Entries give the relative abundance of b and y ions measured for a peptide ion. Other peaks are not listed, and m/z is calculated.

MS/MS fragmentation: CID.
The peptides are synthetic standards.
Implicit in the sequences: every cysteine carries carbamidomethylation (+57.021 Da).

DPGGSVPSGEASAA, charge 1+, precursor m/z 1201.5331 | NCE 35
513.230	30	b6
689.310	999	y8
697.315	40	b8
754.337	20	b9
788.378	70	y9
875.411	10	y10
883.379	110	b10
932.432	20	y11
954.416	170	b11
989.453	190	y12
1041.448	200	b12
1086.506	60	y13
1112.485	480	b13

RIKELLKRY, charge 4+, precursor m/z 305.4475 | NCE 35
135.600	403	b2++
182.081	134	y1
199.647	89	b3++
233.642	283	y3++
264.169	149	b4++
270.192	790	b2
274.501	15	y6+++
290.184	298	y4++
294.536	104	b7+++
317.199	45	y7+++
320.711	418	b5++
338.182	373	y2
346.726	760	y5++
354.894	89	y8+++
377.253	75	b6++
398.287	298	b3
411.248	999	y6++
441.300	30	b7++
466.277	373	y3
475.295	209	y7++
527.330	60	b4
579.361	60	y4

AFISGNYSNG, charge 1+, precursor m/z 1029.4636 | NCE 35
332.197	12	b3
440.178	61	y4
476.250	61	b5
554.221	73	y5
590.293	207	b6
611.242	195	y6
698.274	792	y7
753.357	999	b7
811.358	585	y8
840.389	487	b8
954.432	707	b9
958.427	37	y9

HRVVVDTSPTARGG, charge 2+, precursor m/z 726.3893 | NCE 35
294.167	50	b2
360.199	10	y4
492.304	10	b4
496.270	20	b9++
558.299	40	y6
579.809	20	y12++
582.312	20	b11++
591.373	60	b5
645.331	80	y7
657.860	100	y13++
660.363	170	b12++
688.873	70	b13++
706.399	919	b6
746.379	999	y8
807.447	20	b7
861.406	80	y9
894.479	50	b8
960.474	50	y10
1059.543	80	y11
1092.580	20	b10
1158.611	180	y12
1163.617	10	b11

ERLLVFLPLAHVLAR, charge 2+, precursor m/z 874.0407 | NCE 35
286.151	40	b2
359.240	10	y3
399.235	10	b3
436.274	10	b7++
458.309	20	y4
484.800	40	b8++
495.316	30	y9++
512.319	20	b4
576.861	30	b10++
595.367	50	y5
611.388	40	b5
645.390	200	b11++
666.405	40	y6
694.924	140	b12++
731.469	20	y13++
751.466	80	b13++
758.456	80	b6
779.489	40	y7
786.985	60	b14++
809.519	999	y14++
876.541	100	y8
989.625	160	y9
1081.677	50	b9
1136.694	350	y10
1152.714	260	b10
1235.762	150	y11
1289.773	40	b11
1348.846	90	y12
1388.841	20	b12
1461.930	190	y13
1501.925	10	b13
1572.962	90	b14

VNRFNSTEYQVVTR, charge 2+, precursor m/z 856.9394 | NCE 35
276.167	42	y2
370.220	146	b3
375.235	125	y3
474.303	125	y4
498.261	42	y8++
517.288	42	b4
556.262	125	b9++
602.362	291	y5
620.291	187	b10++
631.331	146	b5
669.826	104	b11++
672.333	42	y11++
718.363	62	b6
719.360	21	b12++
750.384	333	y12++
765.425	999	y6
769.884	62	b13++
807.405	166	y13++
819.411	187	b7
894.468	250	y7
948.453	916	b8
995.516	354	y8
1082.548	500	y9
1111.517	458	b9
1196.591	479	y10
1239.575	354	b10
1338.644	312	b11
1343.659	728	y11
1437.712	291	b12
1538.760	270	b13

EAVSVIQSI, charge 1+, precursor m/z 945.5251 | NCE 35
300.155	43	b3
347.193	97	y3
387.187	86	b4
460.277	322	y4
486.256	365	b5
559.345	97	y5
599.340	795	b6
646.377	301	y6
727.398	902	b7
745.445	161	y7
814.430	999	b8
816.483	11	y8